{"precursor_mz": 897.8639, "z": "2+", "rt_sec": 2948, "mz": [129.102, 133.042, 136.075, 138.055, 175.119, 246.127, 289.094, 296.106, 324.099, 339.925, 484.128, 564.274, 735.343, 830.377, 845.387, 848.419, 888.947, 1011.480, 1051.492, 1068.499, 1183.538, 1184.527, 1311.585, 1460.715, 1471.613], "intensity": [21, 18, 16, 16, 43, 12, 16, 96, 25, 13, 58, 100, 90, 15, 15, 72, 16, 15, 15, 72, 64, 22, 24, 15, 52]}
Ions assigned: 133.042 is a(1)+, 136.075 is imm Y, 175.119 is y(1)+, 289.094 is C(+57.02)Q internal, 296.106 is a(2)+, 324.099 is b(2)+, 484.128 is b(3)+, 564.274 is y(4)+, 735.343 is y(6)+, 848.419 is y(7)+, 1011.480 is y(8)+, 1051.492 is y(9)-NH3+, 1068.499 is y(9)+, 1183.538 is y(10)+, 1311.585 is y(11)+, 1471.613 is y(12)+
Match: C(+57.02)YC(+57.02)QDGYLGNPYER [very strong]
Modified residues: carbamidomethylation on C1 and carbamidomethylation on C3
Precursor error: -0.3 ppm
Share of listed intensity explained: 84%
Bonds covered: 9 of 13
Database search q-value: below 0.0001
Taxon: Nasonia vitripennis
Precursor neutral mass: 1793.713 Da
Residues whose order the peaks leave open: C1-Y2, G9-N10, P11-E13

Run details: The biological source of the sample is Nasonia vitripennis. Peptides were produced with trypsin as the protease. For these measurements the instrument was Q Exactive HF.